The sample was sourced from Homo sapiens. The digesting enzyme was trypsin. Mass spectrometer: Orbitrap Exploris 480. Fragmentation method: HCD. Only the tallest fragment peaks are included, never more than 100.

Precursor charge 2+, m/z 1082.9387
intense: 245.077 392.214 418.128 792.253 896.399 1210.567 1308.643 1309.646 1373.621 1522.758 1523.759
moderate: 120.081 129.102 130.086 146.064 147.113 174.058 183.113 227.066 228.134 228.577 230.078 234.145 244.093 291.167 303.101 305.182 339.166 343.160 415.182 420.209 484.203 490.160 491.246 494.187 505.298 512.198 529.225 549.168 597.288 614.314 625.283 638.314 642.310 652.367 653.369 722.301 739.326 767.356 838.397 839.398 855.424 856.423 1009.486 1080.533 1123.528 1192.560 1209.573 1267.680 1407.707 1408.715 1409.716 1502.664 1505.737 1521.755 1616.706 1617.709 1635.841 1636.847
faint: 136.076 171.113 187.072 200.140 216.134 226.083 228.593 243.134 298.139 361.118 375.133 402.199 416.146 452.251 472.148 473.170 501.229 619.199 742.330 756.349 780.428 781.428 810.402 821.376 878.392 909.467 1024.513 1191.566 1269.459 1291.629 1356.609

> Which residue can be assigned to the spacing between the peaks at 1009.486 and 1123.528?
It works out to 114.042, which fits asparagine (N) (residue mass 114.043).

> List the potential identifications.
[+42.0106]-MEDMNEYSNIEEFAEGSK (confidence 99%)

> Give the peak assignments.
y1 147.113
y2 234.145
y3 291.167
y4 420.209
y5 491.246
y6 638.314
y7 767.356
y8 896.399
y9 1009.486
y10 1123.528
y11 1210.567
y12 1373.621
y13 1502.664
y14 1616.706
b1 174.058
b2 303.101
b3 418.128
b4 549.168
b6 792.253
y1-18 129.102
y1-17 130.086
y2-18 216.134
y4-18 402.199
y8-18 878.392
a1 146.064
DMN internal 361.118
MNE internal 375.133
EDMN internal 490.160
NEYS internal 494.187
F immonium 120.081
Y immonium 136.076
y14 M+1 1617.709
Likely also present: LGEDNINVVEGNEQFISASK (2+), giving b2 171.113, y3 305.182, y4 392.214, b4 415.182, y5 505.298, b5 529.225, b6 642.310, y6 652.367, b7 756.349, y7 780.428, b8 855.424, y8 909.467, y10 1080.533, y11 1209.573, y12 1308.643, y13 1407.707, y14 1521.755